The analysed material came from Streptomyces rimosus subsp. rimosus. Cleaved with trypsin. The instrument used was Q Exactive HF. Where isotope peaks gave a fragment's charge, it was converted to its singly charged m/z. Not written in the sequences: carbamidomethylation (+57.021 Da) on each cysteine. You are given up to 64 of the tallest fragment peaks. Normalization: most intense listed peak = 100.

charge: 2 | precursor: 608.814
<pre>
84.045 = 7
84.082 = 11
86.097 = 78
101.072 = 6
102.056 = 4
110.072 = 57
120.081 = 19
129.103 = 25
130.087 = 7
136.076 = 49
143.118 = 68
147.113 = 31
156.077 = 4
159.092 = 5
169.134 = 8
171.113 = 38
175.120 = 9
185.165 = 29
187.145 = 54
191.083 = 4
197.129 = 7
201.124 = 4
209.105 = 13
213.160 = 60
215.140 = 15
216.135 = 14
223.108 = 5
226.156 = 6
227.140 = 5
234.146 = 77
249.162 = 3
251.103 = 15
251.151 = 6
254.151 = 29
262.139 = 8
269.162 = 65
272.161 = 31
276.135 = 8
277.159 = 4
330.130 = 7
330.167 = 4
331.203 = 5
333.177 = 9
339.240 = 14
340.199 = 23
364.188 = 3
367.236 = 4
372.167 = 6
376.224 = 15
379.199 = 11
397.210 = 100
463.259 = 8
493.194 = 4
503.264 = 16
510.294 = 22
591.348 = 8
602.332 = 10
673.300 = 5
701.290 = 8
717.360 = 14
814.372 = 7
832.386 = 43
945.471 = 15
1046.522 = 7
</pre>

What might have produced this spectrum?
#1 GLTLDDVYAHL (99%)

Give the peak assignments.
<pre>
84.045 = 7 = unassigned
84.082 = 11 = unassigned
86.097 = 78 = imm(L/I)
101.072 = 6 = unassigned
102.056 = 4 = unassigned
110.072 = 57 = imm(H)
120.081 = 19 = unassigned
129.103 = 25 = unassigned
130.087 = 7 = unassigned
136.076 = 49 = imm(Y)
143.118 = 68 = a2
147.113 = 31 = unassigned
156.077 = 4 = unassigned
159.092 = 5 = unassigned
169.134 = 8 = unassigned
171.113 = 38 = b2
175.120 = 9 = unassigned
185.165 = 29 = unassigned
187.145 = 54 = int(LT-CO)
191.083 = 4 = unassigned
197.129 = 7 = int(LT-H2O)
201.124 = 4 = unassigned
209.105 = 13 = int(AH)
213.160 = 60 = unassigned
215.140 = 15 = int(LT)
216.135 = 14 = unassigned
223.108 = 5 = unassigned
226.156 = 6 = unassigned
227.140 = 5 = unassigned
234.146 = 77 = unassigned
249.162 = 3 = unassigned
251.103 = 15 = unassigned
251.151 = 6 = y2-H2O
254.151 = 29 = b3-H2O
262.139 = 8 = unassigned
269.162 = 65 = y2
272.161 = 31 = b3
276.135 = 8 = unassigned
277.159 = 4 = unassigned
330.130 = 7 = int(DDV)
330.167 = 4 = int(TLD)
331.203 = 5 = unassigned
333.177 = 9 = unassigned
339.240 = 14 = unassigned
340.199 = 23 = y3
364.188 = 3 = unassigned
367.236 = 4 = b4-H2O
372.167 = 6 = int(YAH)
376.224 = 15 = unassigned
379.199 = 11 = unassigned
397.210 = 100 = unassigned
463.259 = 8 = unassigned
493.194 = 4 = int(DDVY)
503.264 = 16 = y4
510.294 = 22 = unassigned
591.348 = 8 = unassigned
602.332 = 10 = y5
673.300 = 5 = unassigned
701.290 = 8 = unassigned
717.360 = 14 = y6
814.372 = 7 = y7-H2O
832.386 = 43 = y7
945.471 = 15 = y8
1046.522 = 7 = y9
</pre>

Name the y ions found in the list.
y2, y3, y4, y5, y6, y7, y8 and y9.

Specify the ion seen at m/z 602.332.
The signal at m/z 602.332 corresponds to y5, namely the last 5 residues (VYAHL), charge 1+.

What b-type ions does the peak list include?
b2 and b3.

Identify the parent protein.
Phosphoribosyl-ATP pyrophosphatase (hisE, A0ABY3ZAE2), residues 79 to 89.